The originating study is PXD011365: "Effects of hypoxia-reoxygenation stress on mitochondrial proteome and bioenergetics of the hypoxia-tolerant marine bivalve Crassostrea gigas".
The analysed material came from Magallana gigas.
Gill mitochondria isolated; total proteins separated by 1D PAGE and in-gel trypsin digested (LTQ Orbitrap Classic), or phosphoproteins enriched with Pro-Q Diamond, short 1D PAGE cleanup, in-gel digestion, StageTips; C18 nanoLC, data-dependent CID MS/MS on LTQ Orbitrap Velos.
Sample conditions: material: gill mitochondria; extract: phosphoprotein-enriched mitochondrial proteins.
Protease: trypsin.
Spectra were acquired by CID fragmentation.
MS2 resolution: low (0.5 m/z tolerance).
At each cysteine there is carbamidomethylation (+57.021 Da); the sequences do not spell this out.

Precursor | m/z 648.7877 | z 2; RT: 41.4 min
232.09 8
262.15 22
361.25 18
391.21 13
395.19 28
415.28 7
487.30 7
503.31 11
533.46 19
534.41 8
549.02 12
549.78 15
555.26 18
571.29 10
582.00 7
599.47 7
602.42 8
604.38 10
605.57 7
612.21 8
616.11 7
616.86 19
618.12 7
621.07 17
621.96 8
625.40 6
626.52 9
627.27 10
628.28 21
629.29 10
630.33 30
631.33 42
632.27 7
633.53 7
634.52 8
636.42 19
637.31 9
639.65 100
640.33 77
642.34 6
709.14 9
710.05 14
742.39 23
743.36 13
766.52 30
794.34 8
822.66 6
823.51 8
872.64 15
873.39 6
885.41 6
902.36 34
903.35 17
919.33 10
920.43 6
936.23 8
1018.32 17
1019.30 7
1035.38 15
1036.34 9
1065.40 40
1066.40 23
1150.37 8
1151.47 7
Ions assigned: {"232.09": "b_2", "262.15": "y_2", "361.25": "y_3", "395.19": "b_3", "533.46": "y_9++", "555.26": "b_4", "571.29": "y_5", "628.28": "y_6", "629.29": "y_6 isotope", "639.65": "p-H2O++", "709.14": "b_6-NH3", "742.39": "y_7", "743.36": "y_7 isotope", "823.51": "b_7", "885.41": "y_8-NH3", "902.36": "y_8", "903.35": "y_8 isotope", "919.33": "b_8-NH3", "920.43": "b_8-NH3 isotope", "936.23": "b_8", "1018.32": "b_9-NH3", "1019.30": "b_9-NH3 isotope", "1035.38": "b_9", "1036.34": "b_9 isotope", "1065.40": "y_9", "1066.40": "y_9 isotope", "1150.37": "b_10", "1151.47": "b_10 isotope"}
Call: CAYCNGPIVDK [almost certain, 99%]
Modifications: only the fixed ones
Chemical formula: C54H85N15O18S2
Monoisotopic mass: 1295.5638 Da
Residues the ladder does not order: C1-A2